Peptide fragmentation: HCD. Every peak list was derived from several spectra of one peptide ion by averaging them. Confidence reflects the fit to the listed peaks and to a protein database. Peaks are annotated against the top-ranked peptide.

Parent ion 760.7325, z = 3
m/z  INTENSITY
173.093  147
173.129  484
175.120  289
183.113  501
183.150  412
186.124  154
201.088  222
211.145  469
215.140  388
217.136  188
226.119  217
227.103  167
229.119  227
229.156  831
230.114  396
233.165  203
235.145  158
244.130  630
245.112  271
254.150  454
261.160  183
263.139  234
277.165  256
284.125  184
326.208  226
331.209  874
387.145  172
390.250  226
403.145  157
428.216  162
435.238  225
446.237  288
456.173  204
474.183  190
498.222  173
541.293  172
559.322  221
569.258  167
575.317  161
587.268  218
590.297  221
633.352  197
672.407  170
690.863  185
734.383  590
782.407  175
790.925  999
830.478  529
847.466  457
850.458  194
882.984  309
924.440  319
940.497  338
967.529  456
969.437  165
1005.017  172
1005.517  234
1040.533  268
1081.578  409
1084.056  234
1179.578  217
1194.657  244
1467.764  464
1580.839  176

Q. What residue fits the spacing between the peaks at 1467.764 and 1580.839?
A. Gap of 113.075 observed, consistent with residue mass 113.084 for leucine or isoleucine (L/I).

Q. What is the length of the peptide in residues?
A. Residue count: 22.

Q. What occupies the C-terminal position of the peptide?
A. R = arginine.

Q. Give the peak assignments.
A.
  175.120 y1
  331.209 y3
  446.237 y4
  559.322 y5
  672.407 y6
  830.478 y8
  967.529 y9
  1081.578 y10
  541.293 y10^2+
  1194.657 y11
  633.352 y12^2+
  690.863 y13^2+
  1467.764 y14
  734.383 y14^2+
  1580.839 y15
  790.925 y15^2+
  847.466 y16^2+
  882.984 y17^2+
  940.497 y18^2+
  1005.017 y19^2+
  1040.533 y20^2+
  1084.056 y21^2+
  587.268 b6
  782.407 y15-17^2+
  183.113 b2-18
  254.150 b3-18
  498.222 b5-18
  569.258 b6-18
  173.129 a2
  173.093 internal-AE-28
  201.088 internal-AE
  229.119 internal-ID
  387.145 internal-AEDA
  403.145 internal-SAED
  1005.517 y19^2+ M+1

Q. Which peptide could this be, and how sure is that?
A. LSAEDAIISDALNHASIIDGVR
Probability: 99%

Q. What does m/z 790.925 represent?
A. Ion: y15^2+. m/z: 790.925. Corresponds to the last 15 residues (ISDALNHASIIDGVR), charge 2+.